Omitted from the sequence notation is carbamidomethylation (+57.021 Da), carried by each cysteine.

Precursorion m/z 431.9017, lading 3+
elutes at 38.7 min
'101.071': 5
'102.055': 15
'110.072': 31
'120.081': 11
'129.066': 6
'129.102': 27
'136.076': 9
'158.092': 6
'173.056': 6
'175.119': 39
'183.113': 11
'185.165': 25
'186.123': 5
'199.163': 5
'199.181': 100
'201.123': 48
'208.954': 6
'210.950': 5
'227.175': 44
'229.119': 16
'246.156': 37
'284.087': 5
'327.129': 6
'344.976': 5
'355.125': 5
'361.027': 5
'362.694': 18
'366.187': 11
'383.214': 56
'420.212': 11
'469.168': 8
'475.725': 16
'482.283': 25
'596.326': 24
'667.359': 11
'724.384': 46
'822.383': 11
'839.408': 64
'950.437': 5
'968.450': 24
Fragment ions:
| m/z | ion |
|---|---|
| 175.119 | y(1) +R |
| 246.156 | y(2) +A |
| 383.214 | y(3) +H |
| 482.283 | y(4) +V |
| 596.326 | y(5) +N |
| 667.359 | y(6) +A |
| 724.384 | y(7) +G |
| 362.694 | y(7)²⁺ |
| 839.408 | y(8) +N[Deamidated] |
| 420.212 | y(8)²⁺ |
| 968.450 | y(9) +E |
| 227.175 | b(2) +LL |
| 158.092 | y(1)-NH3 |
| 366.187 | y(3)-NH3 |
| 822.383 | y(8)-NH3 |
| 950.437 | y(9)-H2O |
| 475.725 | y(9)-H2O²⁺ |
| 199.181 | a(2) |
| 101.071 | internal GA-CO |
| 129.066 | internal GA |
| 173.056 | internal N[Deamidated]G |
| 201.123 | internal VE-CO |
| 229.119 | internal VE |
| 102.055 | immonium E |
| 110.072 | immonium H |
Proposed sequence: LLVEN[Deamidated]GANVHAR (very strong, 99%)
Modifications: deamidation on N5; Theoretical neutral mass: 1292.6837 Da; Precursor error: -0.3 ppm; Explained intensity: 83%; Bonds covered: 10 of 11; Protein: Transient receptor potential cation channel subfamily V member 2 (TRPV2, Q9Y5S1); Measured neutral mass: 1292.683 Da

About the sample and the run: The analysed material came from Homo sapiens. Sample details: material: peripheral blood mononuclear cells; treatment: untreated control; extract: cytoplasmic proteins; method: LC-MS/MS, Q Exactive. Peptides were produced with trypsin as the protease. The spectra were recorded with HCD fragmentation.